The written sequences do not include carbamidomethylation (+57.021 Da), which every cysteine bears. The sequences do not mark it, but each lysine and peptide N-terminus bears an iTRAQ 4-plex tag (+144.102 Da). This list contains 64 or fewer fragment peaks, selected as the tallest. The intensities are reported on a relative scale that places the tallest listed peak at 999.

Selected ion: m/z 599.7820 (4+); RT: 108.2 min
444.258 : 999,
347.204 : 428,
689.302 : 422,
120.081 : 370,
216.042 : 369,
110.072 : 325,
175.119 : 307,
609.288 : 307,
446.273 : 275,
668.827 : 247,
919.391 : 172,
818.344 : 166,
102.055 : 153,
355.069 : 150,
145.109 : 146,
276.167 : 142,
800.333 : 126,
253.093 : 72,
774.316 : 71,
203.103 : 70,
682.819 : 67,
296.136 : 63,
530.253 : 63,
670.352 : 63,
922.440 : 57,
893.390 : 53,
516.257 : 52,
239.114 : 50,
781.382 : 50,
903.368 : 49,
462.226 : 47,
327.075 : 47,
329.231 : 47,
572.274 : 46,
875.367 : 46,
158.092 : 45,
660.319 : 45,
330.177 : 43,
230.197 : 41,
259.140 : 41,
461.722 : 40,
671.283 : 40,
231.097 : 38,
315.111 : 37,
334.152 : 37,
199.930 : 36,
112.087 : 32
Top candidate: IADPEHDHTGFLTEY(+79.97)VATR (0.99)
Formula: C100[13C]3H155N27[15N]O36P | Monoisotopic mass: 2395.0967 Da | Mass error: +0.9 ppm | Explained intensity: 85% | Bond coverage: 14 of 18 | Protein: Mitogen-activated protein kinase 3 (Mapk3, Q63844) | Protein's organism: Mus musculus
Peak identities:
| m/z | ion |
|---|---|
| 102.055 | immonium E |
| 110.072 | immonium H |
| 112.087 | immonium R-NH3 |
| 120.081 | immonium F |
| 145.109 | whole tag |
| 158.092 | y(1)-NH3 |
| 175.119 | y(1) |
| 203.103 | internal TE-CO |
| 216.042 | immonium Y(ph) |
| 230.197 | a(1) |
| 231.097 | internal TE |
| 239.114 | internal HT |
| 253.093 | internal HD |
| 259.140 | y(2)-NH3 |
| 276.167 | y(2) |
| 296.136 | internal HTG |
| 329.231 | b(2) |
| 330.177 | y(3)-NH3 |
| 347.204 | y(3) |
| 444.258 | b(3) |
| 446.273 | y(4) |
| 461.722 | b(7)^2+ |
| 462.226 | b(7)^2+ iso1 |
| 530.253 | b(8)^2+ |
| 609.288 | b(10)^2+ |
| 670.352 | b(5) |
| 682.819 | b(11)^2+ |
| 689.302 | y(5) |
| 800.333 | y(6)-H2O |
| 818.344 | y(6) |
| 919.391 | y(7) |
| 922.440 | b(7) |

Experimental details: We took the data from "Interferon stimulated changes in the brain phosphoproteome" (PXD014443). The sample is from Mus musculus. Experimental condition: material: primary astrocytes; extract: singly phosphorylated peptides; fraction: 2. Digestion protease: trypsin. MS instrument: Q Exactive.